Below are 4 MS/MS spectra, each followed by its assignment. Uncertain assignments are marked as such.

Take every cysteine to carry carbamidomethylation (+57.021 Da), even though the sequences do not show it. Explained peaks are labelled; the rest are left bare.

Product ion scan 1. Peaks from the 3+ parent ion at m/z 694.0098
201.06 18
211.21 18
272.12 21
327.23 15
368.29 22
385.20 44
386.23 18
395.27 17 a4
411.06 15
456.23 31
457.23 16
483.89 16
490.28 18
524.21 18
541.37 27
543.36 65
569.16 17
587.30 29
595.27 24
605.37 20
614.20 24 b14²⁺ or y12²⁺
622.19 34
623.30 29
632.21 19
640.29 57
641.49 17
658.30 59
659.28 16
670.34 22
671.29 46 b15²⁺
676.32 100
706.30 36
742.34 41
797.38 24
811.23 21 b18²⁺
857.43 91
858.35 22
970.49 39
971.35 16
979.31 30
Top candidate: (ac)-PSPVDASSADGGSGLGSHRRK, 45% / GDDKKNMLIDIMDTSQQK, 5%

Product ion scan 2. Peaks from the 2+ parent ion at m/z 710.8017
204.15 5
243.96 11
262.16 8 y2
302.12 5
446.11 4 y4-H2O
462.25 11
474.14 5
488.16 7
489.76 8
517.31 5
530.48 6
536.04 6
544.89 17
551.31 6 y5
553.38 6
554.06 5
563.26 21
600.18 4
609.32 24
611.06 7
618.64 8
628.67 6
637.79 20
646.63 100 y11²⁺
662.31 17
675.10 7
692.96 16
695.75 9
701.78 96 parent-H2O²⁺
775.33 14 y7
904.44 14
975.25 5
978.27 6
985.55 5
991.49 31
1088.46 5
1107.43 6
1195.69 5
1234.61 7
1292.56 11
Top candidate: EDSKWSHSDSDK, 90%
Precursor mass error: -1.0 ppm
Source protein: Corepressor interacting with RBPJ 1 (CIR1, Q86X95)

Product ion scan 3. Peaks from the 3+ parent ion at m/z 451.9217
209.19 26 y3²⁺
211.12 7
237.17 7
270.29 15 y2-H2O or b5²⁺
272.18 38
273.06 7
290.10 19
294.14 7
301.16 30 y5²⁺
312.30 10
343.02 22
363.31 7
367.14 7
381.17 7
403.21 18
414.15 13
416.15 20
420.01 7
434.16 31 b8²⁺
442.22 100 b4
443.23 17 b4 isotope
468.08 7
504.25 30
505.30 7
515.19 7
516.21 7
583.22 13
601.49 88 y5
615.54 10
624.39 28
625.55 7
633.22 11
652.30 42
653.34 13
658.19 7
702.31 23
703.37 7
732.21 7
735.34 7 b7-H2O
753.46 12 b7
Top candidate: AQQNPTLLAELR, 80%

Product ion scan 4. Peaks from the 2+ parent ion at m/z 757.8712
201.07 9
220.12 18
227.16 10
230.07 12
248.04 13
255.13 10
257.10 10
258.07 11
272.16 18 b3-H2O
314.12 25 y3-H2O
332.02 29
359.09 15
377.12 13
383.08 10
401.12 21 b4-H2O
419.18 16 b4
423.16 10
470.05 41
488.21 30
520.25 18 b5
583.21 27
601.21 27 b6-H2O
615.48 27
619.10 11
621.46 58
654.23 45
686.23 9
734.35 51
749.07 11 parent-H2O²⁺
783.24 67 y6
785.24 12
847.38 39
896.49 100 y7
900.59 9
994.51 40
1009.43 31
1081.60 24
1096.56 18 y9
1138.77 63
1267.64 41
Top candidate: SAMETVLQYCKGK, 90% / CSEGSFLLTTFPR, 5%
Precursor mass error: +0.6 ppm
Source protein: Supervillin (SVIL, O95425)

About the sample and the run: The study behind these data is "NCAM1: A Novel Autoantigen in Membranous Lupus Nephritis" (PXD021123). Species of origin: Homo sapiens. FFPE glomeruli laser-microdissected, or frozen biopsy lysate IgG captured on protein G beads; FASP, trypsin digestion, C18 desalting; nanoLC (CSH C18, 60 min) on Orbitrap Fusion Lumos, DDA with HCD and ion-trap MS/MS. For digestion, trypsin was used. MS used: Orbitrap Fusion Lumos. The fragment scans are low resolution (about ±0.5 m/z).